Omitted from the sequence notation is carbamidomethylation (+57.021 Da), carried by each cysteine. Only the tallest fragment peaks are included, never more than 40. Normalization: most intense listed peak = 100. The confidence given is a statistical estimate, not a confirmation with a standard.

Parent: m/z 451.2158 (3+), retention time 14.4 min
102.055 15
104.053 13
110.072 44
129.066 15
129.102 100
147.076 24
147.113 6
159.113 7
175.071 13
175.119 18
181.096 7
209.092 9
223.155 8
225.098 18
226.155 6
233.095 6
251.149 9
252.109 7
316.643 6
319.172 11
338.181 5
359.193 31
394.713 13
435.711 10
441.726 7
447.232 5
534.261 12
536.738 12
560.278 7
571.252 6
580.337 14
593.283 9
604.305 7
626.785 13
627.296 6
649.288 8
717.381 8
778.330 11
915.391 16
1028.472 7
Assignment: VSHIHEDSQGSR, probability 0.99
Modified residues: none; Elemental formula: C54H86N20O21; Explained intensity: 34%; Bond coverage: 9 of 11; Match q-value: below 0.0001; Taxon: Mus musculus; Neutral mass: 1350.626 Da; Residues whose order the peaks leave open: S2-H3, G10-S11
Interpreted peaks: 102.055 -> imm E; 110.072 -> imm H; 159.113 -> a2; 175.119 -> y1; 319.172 -> y3; 338.181 -> int(SHI); 447.232 -> y4; 534.261 -> y5; 536.738 -> b10-H2O++; 626.785 -> y11++; 649.288 -> y6; 778.330 -> y7; 915.391 -> y8; 1028.472 -> y9

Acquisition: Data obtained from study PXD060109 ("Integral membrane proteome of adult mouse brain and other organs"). The sample was prepared from Mus musculus. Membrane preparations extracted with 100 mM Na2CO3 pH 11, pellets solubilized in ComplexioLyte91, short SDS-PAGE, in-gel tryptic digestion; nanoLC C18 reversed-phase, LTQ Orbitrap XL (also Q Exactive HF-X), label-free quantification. Sample details: genotype: wild type; material: lung; extract: integral membrane fraction (carbonate-extracted); time: adult. The proteins had been digested by trypsin.